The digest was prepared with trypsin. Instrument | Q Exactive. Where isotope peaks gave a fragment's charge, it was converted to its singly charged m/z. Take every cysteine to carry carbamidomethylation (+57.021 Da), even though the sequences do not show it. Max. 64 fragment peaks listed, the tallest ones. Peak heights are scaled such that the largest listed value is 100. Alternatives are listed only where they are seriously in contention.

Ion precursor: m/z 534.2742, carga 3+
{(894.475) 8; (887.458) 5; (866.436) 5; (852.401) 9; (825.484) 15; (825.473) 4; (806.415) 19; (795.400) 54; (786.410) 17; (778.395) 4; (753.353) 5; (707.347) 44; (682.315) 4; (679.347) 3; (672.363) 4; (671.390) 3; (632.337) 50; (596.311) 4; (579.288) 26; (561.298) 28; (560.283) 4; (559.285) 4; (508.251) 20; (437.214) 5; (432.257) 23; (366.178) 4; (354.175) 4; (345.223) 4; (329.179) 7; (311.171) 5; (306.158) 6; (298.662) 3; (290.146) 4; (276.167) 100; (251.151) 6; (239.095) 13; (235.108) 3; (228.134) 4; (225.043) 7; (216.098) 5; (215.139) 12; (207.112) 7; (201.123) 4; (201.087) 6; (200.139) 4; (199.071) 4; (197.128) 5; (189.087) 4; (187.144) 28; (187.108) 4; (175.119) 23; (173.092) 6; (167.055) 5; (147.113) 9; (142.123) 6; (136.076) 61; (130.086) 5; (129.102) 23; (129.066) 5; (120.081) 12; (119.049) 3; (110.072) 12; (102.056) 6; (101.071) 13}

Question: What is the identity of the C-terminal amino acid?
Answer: Arginine [R].

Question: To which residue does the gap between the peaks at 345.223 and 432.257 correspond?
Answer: Subtraction gives 87.034, which matches the residue mass of serine (S) (87.032).

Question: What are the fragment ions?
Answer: 175.119 [y1 +R], 345.223 [y3 +AV], 432.257 [y4 +S], 561.298 [y5 +E], 632.337 [y6 +A], 795.400 [y7 +Y], 894.475 [y8 +V], 251.151 [b2 +LH], 366.178 [b3 +D], 437.214 [b4 +A], 508.251 [b5 +A], 579.288 [b6 +A], 290.146 [b6++], 707.347 [b7 +Q], 354.175 [b7++], 806.415 [b8 +V], 679.347 [a7], 173.092 [internal AE-CO], 200.139 [internal QV-CO], 201.087 [internal AE], 207.112 [internal YA-CO], 228.134 [internal QV], 235.108 [internal YA], 101.071 [imm Q], 102.056 [imm E], 110.072 [imm H], 136.076 [imm Y]

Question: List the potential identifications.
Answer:
1) LHDAAAQVYAESAVR: 99%

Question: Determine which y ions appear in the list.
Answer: y1, y3, y4, y5, y6, y7 and y8.